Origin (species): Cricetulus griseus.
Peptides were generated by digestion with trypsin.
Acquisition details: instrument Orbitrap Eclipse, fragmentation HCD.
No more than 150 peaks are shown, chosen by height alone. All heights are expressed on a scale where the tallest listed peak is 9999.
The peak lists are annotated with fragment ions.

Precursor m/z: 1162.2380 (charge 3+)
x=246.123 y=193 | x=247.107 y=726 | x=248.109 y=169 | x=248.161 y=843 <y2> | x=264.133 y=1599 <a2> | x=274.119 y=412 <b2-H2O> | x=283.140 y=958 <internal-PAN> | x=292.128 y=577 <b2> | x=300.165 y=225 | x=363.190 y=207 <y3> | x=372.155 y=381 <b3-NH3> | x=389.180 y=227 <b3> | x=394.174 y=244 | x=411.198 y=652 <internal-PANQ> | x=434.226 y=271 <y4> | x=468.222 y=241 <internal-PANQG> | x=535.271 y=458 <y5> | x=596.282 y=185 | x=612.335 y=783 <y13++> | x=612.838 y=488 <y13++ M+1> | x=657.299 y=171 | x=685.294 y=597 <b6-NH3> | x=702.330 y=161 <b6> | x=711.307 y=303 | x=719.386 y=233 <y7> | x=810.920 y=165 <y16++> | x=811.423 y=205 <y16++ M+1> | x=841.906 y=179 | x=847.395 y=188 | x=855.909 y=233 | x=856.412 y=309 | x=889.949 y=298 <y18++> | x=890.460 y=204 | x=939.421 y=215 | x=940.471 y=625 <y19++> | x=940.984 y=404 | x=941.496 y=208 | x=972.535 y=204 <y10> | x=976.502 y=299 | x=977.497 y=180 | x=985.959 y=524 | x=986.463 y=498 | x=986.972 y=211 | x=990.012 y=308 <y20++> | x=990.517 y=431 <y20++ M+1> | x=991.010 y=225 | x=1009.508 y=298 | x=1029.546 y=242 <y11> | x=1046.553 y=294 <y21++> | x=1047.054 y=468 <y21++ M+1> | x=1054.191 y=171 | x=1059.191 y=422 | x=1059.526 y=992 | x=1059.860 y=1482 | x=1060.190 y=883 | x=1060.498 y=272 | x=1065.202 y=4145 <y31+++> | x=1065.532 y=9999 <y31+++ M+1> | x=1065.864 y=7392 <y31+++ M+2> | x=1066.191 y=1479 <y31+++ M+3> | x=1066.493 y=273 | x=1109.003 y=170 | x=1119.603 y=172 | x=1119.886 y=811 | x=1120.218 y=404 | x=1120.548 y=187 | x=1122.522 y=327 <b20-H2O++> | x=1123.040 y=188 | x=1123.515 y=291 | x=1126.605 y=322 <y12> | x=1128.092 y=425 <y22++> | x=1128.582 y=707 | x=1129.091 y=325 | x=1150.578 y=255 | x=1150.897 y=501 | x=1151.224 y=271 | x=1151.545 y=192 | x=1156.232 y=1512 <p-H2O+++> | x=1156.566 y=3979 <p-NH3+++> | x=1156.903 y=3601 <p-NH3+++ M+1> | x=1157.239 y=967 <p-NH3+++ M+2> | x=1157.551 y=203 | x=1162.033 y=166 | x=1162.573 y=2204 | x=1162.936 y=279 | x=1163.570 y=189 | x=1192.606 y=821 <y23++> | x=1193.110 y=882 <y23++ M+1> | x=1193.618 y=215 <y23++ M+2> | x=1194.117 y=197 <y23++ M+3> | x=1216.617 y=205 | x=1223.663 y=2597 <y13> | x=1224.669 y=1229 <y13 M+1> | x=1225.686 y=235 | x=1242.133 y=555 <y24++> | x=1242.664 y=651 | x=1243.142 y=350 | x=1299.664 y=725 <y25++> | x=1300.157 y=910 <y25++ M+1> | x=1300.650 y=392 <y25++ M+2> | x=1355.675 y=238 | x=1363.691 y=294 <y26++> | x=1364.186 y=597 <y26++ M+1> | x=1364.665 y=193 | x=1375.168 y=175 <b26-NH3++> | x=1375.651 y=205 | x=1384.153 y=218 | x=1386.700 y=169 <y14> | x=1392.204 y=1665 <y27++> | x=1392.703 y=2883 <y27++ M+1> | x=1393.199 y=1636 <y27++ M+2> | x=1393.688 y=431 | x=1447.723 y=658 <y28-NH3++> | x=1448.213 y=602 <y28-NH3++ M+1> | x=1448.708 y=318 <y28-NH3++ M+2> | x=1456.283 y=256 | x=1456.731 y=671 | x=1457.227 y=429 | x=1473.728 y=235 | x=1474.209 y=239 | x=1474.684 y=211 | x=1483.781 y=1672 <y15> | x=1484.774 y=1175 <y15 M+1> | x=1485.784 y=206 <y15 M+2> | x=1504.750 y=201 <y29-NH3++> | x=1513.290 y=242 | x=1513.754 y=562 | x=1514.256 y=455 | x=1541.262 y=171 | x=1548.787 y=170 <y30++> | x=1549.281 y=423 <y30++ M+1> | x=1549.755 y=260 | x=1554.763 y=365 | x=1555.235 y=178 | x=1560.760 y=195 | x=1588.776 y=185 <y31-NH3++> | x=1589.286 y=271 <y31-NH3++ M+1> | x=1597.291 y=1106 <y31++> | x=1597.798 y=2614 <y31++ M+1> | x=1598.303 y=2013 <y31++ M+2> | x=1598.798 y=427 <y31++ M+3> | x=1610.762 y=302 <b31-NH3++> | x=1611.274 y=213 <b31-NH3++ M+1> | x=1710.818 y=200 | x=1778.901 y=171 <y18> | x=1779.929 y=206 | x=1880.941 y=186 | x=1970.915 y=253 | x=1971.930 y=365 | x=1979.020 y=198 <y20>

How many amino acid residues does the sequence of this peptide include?
The peptide has 33 residues.

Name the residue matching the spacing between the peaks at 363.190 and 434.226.
Delta = 71.036; match: alanine (A) (residue mass 71.037).

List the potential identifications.
QYPANQGQDVEYLVTGTHPYPPGPGVALTADTK (0.99)